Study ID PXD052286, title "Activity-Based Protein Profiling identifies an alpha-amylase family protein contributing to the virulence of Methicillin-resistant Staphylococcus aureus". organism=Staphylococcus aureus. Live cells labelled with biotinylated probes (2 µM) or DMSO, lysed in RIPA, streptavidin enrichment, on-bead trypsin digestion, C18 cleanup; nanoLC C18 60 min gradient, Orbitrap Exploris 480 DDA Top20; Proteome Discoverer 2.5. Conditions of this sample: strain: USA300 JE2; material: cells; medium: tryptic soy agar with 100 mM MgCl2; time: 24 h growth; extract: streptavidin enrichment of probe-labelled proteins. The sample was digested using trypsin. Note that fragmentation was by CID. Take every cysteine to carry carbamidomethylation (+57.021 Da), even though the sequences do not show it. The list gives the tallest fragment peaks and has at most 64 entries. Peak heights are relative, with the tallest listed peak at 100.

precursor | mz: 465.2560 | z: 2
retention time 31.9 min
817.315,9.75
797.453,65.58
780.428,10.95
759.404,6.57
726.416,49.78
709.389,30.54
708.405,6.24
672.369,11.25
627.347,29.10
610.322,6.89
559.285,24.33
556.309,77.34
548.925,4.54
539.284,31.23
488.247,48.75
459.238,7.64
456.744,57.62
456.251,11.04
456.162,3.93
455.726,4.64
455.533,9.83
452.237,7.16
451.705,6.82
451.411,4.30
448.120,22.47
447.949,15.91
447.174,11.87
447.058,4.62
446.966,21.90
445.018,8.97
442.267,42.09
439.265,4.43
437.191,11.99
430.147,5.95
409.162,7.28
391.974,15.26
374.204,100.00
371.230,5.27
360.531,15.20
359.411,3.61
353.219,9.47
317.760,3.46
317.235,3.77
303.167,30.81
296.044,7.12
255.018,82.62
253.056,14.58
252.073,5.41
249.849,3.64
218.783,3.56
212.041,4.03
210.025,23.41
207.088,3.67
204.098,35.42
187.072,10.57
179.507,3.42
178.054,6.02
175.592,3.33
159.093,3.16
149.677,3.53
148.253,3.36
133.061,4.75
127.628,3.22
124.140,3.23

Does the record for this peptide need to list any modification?
No reportable modification.

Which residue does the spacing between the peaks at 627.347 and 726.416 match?
It works out to 99.069, which fits valine (V) (residue mass 99.068).

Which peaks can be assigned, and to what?
133.061 [y1 +N], 204.098 [y2 +A], 303.167 [y3 +V], 374.204 [y4 +A], 488.247 [y5 +N], 559.285 [y6 +A], 672.369 [y7 +L], 759.404 [y8 +S], 371.230 [b4], 442.267 [b5 +A], 556.309 [b6 +N], 627.347 [b7 +A], 726.416 [b8 +V], 797.453 [b9 +A], 187.072 [y2-NH3], 353.219 [b4-H2O], 539.284 [b6-NH3], 610.322 [b7-NH3], 708.405 [b8-H2O], 709.389 [b8-NH3], 780.428 [b9-NH3], 456.251 [p-H2O 2+], 456.744 [p-NH3 2+]

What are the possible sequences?
- GISLANAVAN, secure, 99%